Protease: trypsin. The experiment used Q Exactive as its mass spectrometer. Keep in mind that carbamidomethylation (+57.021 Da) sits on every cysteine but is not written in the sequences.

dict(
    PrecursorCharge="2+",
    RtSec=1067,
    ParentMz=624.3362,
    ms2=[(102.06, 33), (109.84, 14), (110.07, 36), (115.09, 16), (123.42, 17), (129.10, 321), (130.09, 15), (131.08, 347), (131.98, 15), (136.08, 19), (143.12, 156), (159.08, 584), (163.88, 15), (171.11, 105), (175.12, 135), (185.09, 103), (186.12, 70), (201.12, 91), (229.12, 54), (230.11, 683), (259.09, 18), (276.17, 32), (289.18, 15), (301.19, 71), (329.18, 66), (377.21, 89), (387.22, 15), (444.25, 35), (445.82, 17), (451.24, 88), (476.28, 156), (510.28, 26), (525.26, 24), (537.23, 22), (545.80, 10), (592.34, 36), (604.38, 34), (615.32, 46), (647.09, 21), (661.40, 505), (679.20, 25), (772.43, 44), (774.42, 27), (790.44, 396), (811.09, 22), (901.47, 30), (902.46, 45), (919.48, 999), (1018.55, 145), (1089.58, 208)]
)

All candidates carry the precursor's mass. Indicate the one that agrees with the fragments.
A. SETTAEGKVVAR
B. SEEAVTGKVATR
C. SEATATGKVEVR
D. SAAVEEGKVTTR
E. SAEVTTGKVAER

D - SAAVEEGKVTTR. b and y ions matched: 1 for A, 4 for B, 1 for C, 13 for D and 3 for E.

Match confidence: high, 99%
Fragment ions:
- y8, 919.48
- b3, 230.11
- b2, 159.08
- y6, 661.40
- y7, 790.44
- a2, 131.08
- y10, 1089.58
- int(AV-CO), 143.12
- y4, 476.28
- y9, 1018.55
- y1, 175.12
- int(AV), 171.11
- int(VT), 201.12
- y3, 377.21
- y8-H2O(2+), 451.24
- a4, 301.19
- int(GK), 186.12
- b4, 329.18
- int(VE), 229.12
- y8-NH3, 902.46
- y7-H2O, 772.43
- y5, 604.38
- imm. E, 102.06
- y2, 276.17
- y8-H2O, 901.47
- int(EE), 259.09